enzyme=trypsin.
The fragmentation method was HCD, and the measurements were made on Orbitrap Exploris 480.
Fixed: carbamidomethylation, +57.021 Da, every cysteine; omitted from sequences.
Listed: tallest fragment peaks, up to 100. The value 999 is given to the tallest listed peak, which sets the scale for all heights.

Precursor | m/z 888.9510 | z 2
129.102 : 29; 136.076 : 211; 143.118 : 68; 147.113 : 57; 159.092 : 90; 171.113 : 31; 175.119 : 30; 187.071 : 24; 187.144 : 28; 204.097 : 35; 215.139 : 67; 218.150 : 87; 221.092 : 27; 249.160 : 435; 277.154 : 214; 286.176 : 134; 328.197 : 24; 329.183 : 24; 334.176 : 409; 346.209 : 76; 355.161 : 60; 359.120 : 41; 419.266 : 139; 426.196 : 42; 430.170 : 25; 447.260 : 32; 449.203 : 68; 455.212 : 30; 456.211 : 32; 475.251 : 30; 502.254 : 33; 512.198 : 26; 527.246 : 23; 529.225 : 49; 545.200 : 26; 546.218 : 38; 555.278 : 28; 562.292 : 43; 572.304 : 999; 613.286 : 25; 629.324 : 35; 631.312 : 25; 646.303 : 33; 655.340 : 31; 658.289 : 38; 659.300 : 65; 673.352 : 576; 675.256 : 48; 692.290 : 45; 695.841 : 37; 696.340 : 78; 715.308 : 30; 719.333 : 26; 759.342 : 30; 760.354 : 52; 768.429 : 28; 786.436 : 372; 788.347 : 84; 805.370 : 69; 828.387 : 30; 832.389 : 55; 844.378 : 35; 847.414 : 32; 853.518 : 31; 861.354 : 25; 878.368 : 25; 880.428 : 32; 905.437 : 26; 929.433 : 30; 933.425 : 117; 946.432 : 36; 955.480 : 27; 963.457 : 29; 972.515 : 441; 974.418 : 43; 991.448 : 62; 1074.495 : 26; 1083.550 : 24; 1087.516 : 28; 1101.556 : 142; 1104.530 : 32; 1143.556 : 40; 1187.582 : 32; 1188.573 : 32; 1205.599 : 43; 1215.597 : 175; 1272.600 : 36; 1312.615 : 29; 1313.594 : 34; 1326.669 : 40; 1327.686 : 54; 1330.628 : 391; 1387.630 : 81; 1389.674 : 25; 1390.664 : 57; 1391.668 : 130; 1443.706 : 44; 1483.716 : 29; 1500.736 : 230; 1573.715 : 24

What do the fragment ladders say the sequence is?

The precursor ion at m/z 888.9510 carries charge 2+, so its neutral mass is 1775.887 Da.

We read the y series from the C-terminus, starting from water plus a proton (19.018):
y1 147.113: +128.095 = K
y2 218.150: +71.037 = A
y3 346.209: +128.059 = Q
y4 475.251: +129.042 = E
y5 572.304: +97.053 = P
y6 673.352: +101.048 = T
y7 786.436: +113.084 = L/I
y8 972.515: +186.079 = W
y9 1101.556: +129.041 = E
y10 1215.597: +114.041 = N
y11 1330.628: +115.031 = D
y12 1443.706: +113.078 = L/I
y13 1500.736: +57.030 = G
Subtracting the last y ion from MH+: 276.16 = a gap that may be L/I + Y (this step gives no order)

Take a proton (1.007) as the start and read the b series from the N-terminus:
b2 277.154: +276.147 = a gap that may be L/I + Y (this step gives no order)
b3 334.176: +57.022 = G
b4 447.260: +113.084 = L/I
b5 562.292: +115.032 = D
b7 805.370: +243.078 = a gap that may be D + Q, or E + N (this step gives no order)
b8 991.448: +186.078 = W
b9 1104.530: +113.082 = L/I

What the steps support is (276.147 Da)GLDNEWLTPEQAK; they leave the rest open. I and L are not distinguished.

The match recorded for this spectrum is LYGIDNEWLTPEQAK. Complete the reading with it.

276.147: LY, 276.147 by calculation
Whole peptide: calculated 1775.873 Da, measured 1775.887.

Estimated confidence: 0.90
Ion assignments:
- 572.30: y5
- 673.35: y6
- 972.52: y8
- 249.16: a2
- 334.18: b3
- 1330.63: y11
- 786.44: y7
- 1500.74: y13
- 277.15: b2
- 136.08: immonium Y
- 1215.60: y10
- 1101.56: y9
- 419.27: a4
- 159.09: immonium W
- 218.15: y2
- 788.35: b7-NH3
- 346.21: y3
- 805.37: b7
- 143.12: int. GI-CO
- 449.20: int. YGID
- 215.14: int. LT
- 659.30: b6-NH3
- 991.45: b8
- 355.16: int. PEQ
- 147.11: y1
- 1443.71: y12
- 562.29: b5
- 974.42: b8-NH3
- 426.20: int. PEQA
- 359.12: int. DNE
- 1313.59: y11-NH3
- 1104.53: b9
- 447.26: b4
- 880.43: precursor-NH3(2+)
- 456.21: int. TPEQ
- 1187.58: b10-H2O
- 655.34: y6-H2O
- 171.11: int. GI
- 475.25: y4
- 1312.62: y11-H2O
- 963.46: a8
- 1483.72: y13-NH3
- 129.10: y1-H2O
- 768.43: y7-H2O
- 187.14: int. LT-CO
- 1087.52: b9-NH3
- 555.28: y5-NH3
- 955.48: y8-NH3
- 221.09: int. YG
- 545.20: int. DNEW
- 430.17: int. NEW
- 1083.55: y9-H2O
- 329.18: y3-NH3
- 328.20: y3-H2O